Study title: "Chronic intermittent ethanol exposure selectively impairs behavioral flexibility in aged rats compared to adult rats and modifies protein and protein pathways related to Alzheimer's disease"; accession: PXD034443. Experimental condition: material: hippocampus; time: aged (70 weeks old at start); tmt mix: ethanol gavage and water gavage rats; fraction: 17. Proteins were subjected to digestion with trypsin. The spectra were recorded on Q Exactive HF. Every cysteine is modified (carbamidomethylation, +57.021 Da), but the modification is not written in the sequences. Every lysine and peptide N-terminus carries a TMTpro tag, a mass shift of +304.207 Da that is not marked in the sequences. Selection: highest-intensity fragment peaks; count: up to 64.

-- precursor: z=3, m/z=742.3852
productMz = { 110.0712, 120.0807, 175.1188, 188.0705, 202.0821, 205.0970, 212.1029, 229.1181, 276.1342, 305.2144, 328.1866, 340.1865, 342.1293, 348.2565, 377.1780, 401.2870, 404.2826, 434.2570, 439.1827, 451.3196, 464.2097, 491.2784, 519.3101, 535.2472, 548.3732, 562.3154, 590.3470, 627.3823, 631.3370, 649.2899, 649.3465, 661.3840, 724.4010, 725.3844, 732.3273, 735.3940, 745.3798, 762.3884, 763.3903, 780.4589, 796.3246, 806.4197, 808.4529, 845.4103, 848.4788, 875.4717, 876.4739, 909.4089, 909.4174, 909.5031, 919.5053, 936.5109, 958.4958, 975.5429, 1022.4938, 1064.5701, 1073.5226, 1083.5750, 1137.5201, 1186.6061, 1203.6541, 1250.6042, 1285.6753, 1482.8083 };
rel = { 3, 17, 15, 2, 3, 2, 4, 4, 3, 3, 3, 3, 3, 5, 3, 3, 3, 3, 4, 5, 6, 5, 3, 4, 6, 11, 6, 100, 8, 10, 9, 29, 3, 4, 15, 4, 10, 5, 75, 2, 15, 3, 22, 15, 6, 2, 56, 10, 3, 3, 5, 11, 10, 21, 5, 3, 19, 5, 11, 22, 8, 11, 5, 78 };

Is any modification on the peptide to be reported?
The answer is yes: oxidation on M12.

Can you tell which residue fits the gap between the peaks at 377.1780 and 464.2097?
The spacing of 87.0317 matches serine (S), whose residue mass is 87.0320.

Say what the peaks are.
175.12,y1
202.08,SN internal
229.12,ID internal
305.21,cleaved tag
328.19,VID internal
377.18,y3
434.26,b1
464.21,y4
491.28,b2
535.25,y5
562.32,b3
631.34,b4-18
649.29,y6
649.35,b4
732.33,y7-64
735.39,a5
745.38,b5-18
763.39,b5
796.32,y7
845.41,y8-64
848.48,a6
876.47,b6
909.41,y8
958.50,y9-64
975.54,b7
1022.49,y9
1073.52,y10-64
1137.52,y10
1186.61,y11-64
1203.65,b9
1250.60,y11
1285.68,y12-64

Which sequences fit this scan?
EGASNLVIDLIM[Oxidation]NASSDR - 99%

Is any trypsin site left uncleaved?
No missed sites.

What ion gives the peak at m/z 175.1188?
At m/z 175.1188: y1, corresponding to the last residue (R), charge 1+.